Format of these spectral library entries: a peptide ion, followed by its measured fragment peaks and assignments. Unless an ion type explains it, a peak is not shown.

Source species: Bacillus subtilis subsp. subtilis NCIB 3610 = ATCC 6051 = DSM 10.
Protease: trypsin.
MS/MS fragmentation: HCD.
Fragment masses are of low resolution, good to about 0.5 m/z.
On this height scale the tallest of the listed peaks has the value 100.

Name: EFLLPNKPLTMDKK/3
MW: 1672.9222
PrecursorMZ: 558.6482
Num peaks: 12
249.10 34 a2
259.12 9 b2-H2O
275.22 24 y2
277.16 18 b2
372.18 22 b3-H2O or y3-H2O
390.20 13 y3 or b3
577.54 9 b10++ or y10-H2O++
586.62 100 y10++
622.29 7 y5
642.81 13 y11++ or b11++
832.37 36 y7
833.36 20 y7 iso1
Probability: 0.99

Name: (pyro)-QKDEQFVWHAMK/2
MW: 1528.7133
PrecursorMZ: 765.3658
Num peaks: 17
212.13 17 a2
222.16 50 b2-H2O
240.20 89 b2
278.18 79 y2
337.12 75 b3-H2O
349.20 91 y3
355.14 88 b3
356.10 29 b3 iso1
466.20 44 b4-H2O
468.22 24 y4-H2O
484.22 41 b4
485.14 16 b4 iso1
486.11 100 y4
612.00 51 b5
672.21 62 y5
771.26 39 y6
918.34 29 y7
Probability: 0.99

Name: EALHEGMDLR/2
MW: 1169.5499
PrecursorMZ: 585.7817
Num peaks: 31
201.13 9 b2
271.15 5 y2-NH3
288.18 100 y2
403.11 3 y3
423.11 6 a4
429.33 33 y7++
433.14 10 b4-H2O
434.18 2 b4-H2O iso1
451.22 8 b4
452.19 1 b4 iso1
521.40 4 y9++
534.16 4 y4
535.14 1 y4 iso1
562.16 5 b5-H2O
563.29 1 b5-H2O iso1
576.90 23 parent-H2O++
580.26 5 b5
581.26 2 b5 iso1
591.17 27 y5
592.14 5 y5 iso1
619.30 2 b6-H2O
720.22 34 y6
721.33 9 y6 iso1
857.32 19 y7
858.34 6 y7 iso1
865.29 8 b8-H2O
866.26 2 b8-H2O iso1
883.27 10 b8
884.25 3 b8 iso1
970.39 3 y8
971.48 1 y8 iso1
Probability: 0.99

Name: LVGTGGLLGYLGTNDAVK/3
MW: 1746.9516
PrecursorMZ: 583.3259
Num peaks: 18
270.15 13 b3
317.10 13 y3
409.24 45 y8++
467.20 62 b6-H2O
468.18 12 b6-H2O iso1
577.47 15 parent-H2O+++
580.19 21 b7-H2O
598.07 65 b7
647.25 18 y6
693.30 12 b8-H2O
704.22 100 y7
705.21 33 y7 iso1
768.26 39 b9 or y16++
817.34 39 y8
818.36 17 y8 iso1
931.24 14 b10
1037.36 18 y10
1038.34 12 y10 iso1
Probability: 0.99

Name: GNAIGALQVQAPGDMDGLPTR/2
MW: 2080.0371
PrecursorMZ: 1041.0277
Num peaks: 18
243.13 48 b3
328.13 13 a4
338.05 9 b4-H2O
355.17 15 y3-H2O
356.10 40 b4
357.21 13 b4 iso1
373.13 100 y3
374.10 23 y3 iso1
396.08 11 b5-NH3
467.11 31 b6-NH3
484.17 15 b6
543.21 55 y5
580.23 14 b7-NH3
658.22 15 y6
789.25 23 y7
904.42 8 y8
1058.46 58 y10
1129.42 29 y11
Probability: 0.98